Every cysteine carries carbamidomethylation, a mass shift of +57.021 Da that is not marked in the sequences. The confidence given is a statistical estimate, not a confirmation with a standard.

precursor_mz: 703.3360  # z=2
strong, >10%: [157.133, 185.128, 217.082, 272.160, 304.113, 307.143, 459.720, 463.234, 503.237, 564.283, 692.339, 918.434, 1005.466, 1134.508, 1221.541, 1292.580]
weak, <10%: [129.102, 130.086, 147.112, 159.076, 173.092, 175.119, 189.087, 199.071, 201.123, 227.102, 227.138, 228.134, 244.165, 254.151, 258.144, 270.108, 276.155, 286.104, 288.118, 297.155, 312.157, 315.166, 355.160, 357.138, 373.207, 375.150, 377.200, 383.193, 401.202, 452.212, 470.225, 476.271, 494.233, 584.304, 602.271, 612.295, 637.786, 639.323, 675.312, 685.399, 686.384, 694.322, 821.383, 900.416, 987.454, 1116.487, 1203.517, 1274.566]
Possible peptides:
#1 IASESPEQTGVCK (secure)
Mods: only the fixed ones; Matched intensity: 87%; Protein match: Cold shock domain-containing protein C2 (Csdc2, A0A2B4SAC9); Protein's organism: Stylophora pistillata; Observed mass: 1404.657 Da
Labelled peaks:
129.102  y1-H2O
130.086  y1-NH3
147.112  y1
157.133  a2
159.076  int. AS
185.128  b2
189.087  int. SE-CO
199.071  int. SE-H2O
217.082  int. SE
227.102  int. PE
244.165  a3
254.151  b3-H2O
258.144  int. TGV
270.108  int. ASE-H2O
272.160  b3
286.104  int. SES-H2O
288.118  int. ASE
304.113  int. SES
307.143  y2
355.160  int. PEQ
373.207  a4
375.150  int. ASES
383.193  b4-H2O
401.202  b4
459.720  y8^2+
463.234  y4
470.225  b5-H2O
494.233  y9-H2O^2+
503.237  y9^2+
564.283  y5
602.271  y11-H2O^2+
612.295  int. PEQTGV
637.786  y12-H2O^2+
675.312  y6-NH3
692.339  y6
821.383  y7
900.416  y8-H2O
918.434  y8
987.454  y9-H2O
1005.466  y9
1134.508  y10
1221.541  y11
1274.566  y12-H2O
1292.580  y12

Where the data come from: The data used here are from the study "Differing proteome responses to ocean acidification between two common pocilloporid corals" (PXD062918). The sample was prepared from Stylophora pistillata. Sample details: material: whole body tissue; treatment: seawater pCO2 ~480 ppm (control); time: 62 days; medium: seawater at 28 C; method: Q Exactive HF, label-free. The peptides come from proteins digested with trypsin. Acquired with HCD fragmentation.